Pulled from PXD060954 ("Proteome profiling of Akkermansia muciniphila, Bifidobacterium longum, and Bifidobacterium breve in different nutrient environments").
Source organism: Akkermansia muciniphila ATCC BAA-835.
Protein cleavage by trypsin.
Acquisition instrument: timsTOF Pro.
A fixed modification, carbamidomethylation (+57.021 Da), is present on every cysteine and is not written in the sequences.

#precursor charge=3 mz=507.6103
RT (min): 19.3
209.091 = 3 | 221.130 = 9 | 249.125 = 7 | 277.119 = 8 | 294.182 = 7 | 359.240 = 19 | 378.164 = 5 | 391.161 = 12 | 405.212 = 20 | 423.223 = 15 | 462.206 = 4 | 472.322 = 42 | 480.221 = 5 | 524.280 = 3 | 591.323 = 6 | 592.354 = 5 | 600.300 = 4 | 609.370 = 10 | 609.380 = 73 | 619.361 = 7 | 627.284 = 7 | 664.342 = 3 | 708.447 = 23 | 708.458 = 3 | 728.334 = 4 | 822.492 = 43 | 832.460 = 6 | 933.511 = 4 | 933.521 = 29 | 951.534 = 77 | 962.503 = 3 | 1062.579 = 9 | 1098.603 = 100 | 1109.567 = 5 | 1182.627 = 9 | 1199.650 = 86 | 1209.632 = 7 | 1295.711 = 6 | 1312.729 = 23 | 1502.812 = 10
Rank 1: (pyro)-EPLTFENVHLAIR (prob. 70%)
Peaks accounted for: {"b2+": 209.091, "internal-TF-CO": 221.130, "internal-TF": 249.125, "internal-FE": 277.119, "a3+": 294.182, "y3+": 359.240, "internal-TFE": 378.164, "internal-FEN": 391.161, "b4-H2O+": 405.212, "b4+": 423.223, "y4+": 472.322, "internal-ENVH": 480.221, "y10-H2O++": 591.323, "y5-NH3+": 592.354, "y5+": 609.380, "y6+": 708.447, "y7+": 822.492, "y8-H2O+": 933.521, "y8+": 951.534, "y9+": 1098.603, "y10-NH3+": 1182.627, "y10+": 1199.650, "y11-NH3+": 1295.711, "y11+": 1312.729}